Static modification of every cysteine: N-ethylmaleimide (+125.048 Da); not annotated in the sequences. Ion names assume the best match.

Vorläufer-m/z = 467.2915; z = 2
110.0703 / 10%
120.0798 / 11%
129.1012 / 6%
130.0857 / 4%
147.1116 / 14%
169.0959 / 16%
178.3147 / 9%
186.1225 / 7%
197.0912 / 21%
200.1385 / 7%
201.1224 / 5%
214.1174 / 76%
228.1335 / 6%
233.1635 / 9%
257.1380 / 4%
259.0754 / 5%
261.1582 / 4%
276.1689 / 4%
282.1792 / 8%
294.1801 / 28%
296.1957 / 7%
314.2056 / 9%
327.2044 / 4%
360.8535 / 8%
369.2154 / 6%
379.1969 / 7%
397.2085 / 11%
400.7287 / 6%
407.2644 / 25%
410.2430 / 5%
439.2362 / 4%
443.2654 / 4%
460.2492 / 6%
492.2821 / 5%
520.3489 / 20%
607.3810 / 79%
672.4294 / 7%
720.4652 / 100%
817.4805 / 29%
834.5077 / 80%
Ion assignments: 147.1116 is y_1 +K | 294.1801 is y_2 +F | 407.2644 is y_3 +L | 520.3489 is y_4 +I | 607.3810 is y_5 +S | 720.4652 is y_6 +I | 834.5077 is y_7 +N | 214.1174 is b_2 +VN | 327.2044 is b_3 +I | 129.1012 is y_1-H2O | 130.0857 is y_1-NH3 | 276.1689 is y_2-H2O | 817.4805 is y_7-NH3 | 197.0912 is b_2-NH3 | 397.2085 is b_4-NH3 | 186.1225 is a_2 | 200.1385 is int NI-CO | 201.1224 is int IS | 228.1335 is int NI | 233.1635 is int LF-CO | 261.1582 is int LF | 296.1957 is int ISI-H2O | 314.2056 is int ISI | 120.0798 is immonium F
Best hit: VNISILFK - 0.99
PTMs: none
Bond coverage: 7 of 7
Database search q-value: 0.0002
Measured neutral mass: 932.568 Da
Order not fixed by the main ion series: none

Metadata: Species in the dataset: Yarrowia lipolytica and Rhodotorula toruloides. The sample: strain: IFO0880; material: cells; method: label-free data-dependent acquisition, Orbitrap Fusion Lumos. Protein cleavage by trypsin. These are HCD spectra.